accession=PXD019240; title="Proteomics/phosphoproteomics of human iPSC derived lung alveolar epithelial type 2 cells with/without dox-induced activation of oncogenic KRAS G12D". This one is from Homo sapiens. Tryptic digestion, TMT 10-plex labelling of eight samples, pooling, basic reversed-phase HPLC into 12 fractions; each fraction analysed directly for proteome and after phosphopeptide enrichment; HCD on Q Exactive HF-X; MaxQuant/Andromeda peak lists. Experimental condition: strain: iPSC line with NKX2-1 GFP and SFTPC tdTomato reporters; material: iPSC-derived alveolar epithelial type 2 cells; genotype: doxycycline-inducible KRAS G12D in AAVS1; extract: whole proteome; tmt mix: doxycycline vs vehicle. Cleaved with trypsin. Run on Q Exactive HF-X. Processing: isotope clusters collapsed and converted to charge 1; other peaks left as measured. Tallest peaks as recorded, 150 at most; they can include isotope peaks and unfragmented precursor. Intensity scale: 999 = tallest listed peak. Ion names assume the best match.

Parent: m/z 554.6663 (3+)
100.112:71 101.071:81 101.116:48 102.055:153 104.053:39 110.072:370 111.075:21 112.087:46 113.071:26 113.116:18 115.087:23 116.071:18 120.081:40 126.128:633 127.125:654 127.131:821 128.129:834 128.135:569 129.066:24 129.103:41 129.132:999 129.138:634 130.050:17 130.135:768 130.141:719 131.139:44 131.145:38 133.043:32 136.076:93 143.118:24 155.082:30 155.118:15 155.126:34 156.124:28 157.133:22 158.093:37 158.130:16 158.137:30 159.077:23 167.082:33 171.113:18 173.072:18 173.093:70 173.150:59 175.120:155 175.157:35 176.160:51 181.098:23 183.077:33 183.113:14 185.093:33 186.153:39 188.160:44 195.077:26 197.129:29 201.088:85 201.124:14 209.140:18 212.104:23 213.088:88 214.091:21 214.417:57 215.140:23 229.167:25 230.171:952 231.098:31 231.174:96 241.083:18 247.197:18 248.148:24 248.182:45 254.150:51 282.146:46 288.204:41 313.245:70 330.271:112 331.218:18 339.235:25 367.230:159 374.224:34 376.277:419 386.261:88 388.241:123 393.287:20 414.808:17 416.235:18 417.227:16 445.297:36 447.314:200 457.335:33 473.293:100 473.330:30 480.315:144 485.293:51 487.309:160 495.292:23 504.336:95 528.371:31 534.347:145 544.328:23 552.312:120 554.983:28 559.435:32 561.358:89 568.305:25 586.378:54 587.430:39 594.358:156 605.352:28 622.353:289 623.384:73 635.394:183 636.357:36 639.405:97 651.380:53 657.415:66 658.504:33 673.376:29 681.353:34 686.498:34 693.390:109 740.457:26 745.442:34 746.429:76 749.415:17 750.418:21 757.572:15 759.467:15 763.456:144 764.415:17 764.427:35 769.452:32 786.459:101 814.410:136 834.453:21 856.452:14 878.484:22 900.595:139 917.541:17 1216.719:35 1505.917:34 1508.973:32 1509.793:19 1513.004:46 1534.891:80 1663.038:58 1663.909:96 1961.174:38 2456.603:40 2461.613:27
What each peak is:
m/z 376.28: y1
m/z 447.31: y2
m/z 534.35: y3
m/z 635.39: y4
m/z 763.46: y5
m/z 201.09: b2
m/z 657.42: b4
m/z 786.46: b5
m/z 745.44: y5-H2O
m/z 746.43: y5-NH3
m/z 183.08: b2-H2O
m/z 282.15: b3-H2O
m/z 639.41: b4-H2O
m/z 102.06: a1
m/z 173.09: a2
m/z 528.37: int AVK(+229.16)
m/z 586.38: int VK(+229.16)E
m/z 101.07: Imm-Q
m/z 230.17: whole tag
m/z 126.13: reporter ion
m/z 127.13: reporter ion
m/z 127.13: reporter ion
m/z 128.13: reporter ion
m/z 128.14: reporter ion
m/z 129.13: reporter ion
m/z 129.14: reporter ion
m/z 130.14: reporter ion
m/z 130.14: reporter ion
m/z 131.14: reporter ion
m/z 131.15: reporter ion
m/z 231.17: whole tag+i
ID: EAVK(+229.16)EIQTSAK(+229.16)
Estimated confidence: 99%
Other contenders: -
Elemental formula: C67[13C]8H130N16[15N]2O23; Calculated monoisotopic mass: 1660.9765 Da; Bond coverage: 8 of 10; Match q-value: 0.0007; From protein: Cytoskeleton-associated protein 4 (CKAP4, Q07065); Species: Homo sapiens; Precursor neutral mass: 1660.977 Da; Order taken from the database: E1-A2, V3-K4